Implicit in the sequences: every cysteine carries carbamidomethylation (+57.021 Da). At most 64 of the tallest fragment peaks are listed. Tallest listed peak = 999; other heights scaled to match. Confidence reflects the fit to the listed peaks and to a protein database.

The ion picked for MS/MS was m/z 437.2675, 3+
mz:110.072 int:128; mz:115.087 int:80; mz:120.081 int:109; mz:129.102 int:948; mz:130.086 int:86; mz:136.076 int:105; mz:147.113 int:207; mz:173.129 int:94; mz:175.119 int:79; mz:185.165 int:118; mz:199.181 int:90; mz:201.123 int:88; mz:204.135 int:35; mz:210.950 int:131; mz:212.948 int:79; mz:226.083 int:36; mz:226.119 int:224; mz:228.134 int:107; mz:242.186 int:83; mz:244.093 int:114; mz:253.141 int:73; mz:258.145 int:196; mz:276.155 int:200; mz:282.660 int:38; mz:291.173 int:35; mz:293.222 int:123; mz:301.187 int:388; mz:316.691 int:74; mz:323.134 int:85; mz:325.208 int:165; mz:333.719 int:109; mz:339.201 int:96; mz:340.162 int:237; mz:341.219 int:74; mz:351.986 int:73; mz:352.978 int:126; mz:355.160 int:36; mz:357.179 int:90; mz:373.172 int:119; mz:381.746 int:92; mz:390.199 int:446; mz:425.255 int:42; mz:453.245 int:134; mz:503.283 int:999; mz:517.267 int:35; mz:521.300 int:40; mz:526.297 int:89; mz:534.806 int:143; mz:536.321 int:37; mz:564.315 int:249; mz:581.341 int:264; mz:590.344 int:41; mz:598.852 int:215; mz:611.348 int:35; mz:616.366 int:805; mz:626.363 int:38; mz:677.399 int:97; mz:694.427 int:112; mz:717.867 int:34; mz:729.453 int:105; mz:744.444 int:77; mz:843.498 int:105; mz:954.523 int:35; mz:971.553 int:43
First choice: LKPQNLLINEK (confident)
Chemical formula: C59H104N16O17; Intensity explained: 71%; Bonds covered: 10 of 10; Source protein: Cyclin-dependent kinase 17 (CDK17, Q00537); Protein's organism: Homo sapiens; Neutral mass: 1308.781 Da; Residues the ladder does not order: none
Assigned peaks: [(147.113, "y1"), (276.155, "y2"), (390.199, "y3"), (503.283, "y4"), (616.366, "y5"), (729.453, "y6"), (843.498, "y7"), (971.553, "y8"), (534.806, "y9++"), (598.852, "y10++"), (242.186, "b2"), (581.341, "b5"), (291.173, "b5++"), (694.427, "b6"), (129.102, "y1-H2O"), (130.086, "y1-NH3"), (258.145, "y2-H2O"), (373.172, "y3-NH3"), (954.523, "y8-NH3"), (526.297, "y9-NH3++"), (590.344, "y10-NH3++"), (564.315, "b5-NH3"), (282.660, "b5-NH3++"), (677.399, "b6-NH3"), (339.201, "b6-NH3++"), (226.083, "int. NE-H2O"), (226.119, "int. PQ"), (228.134, "int. NL"), (244.093, "int. NE"), (340.162, "int. PQN"), (341.219, "int. NLL"), (357.179, "int. INE"), (453.245, "int. PQNL")]

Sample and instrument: Source organism: Homo sapiens. The method of fragmentation was HCD.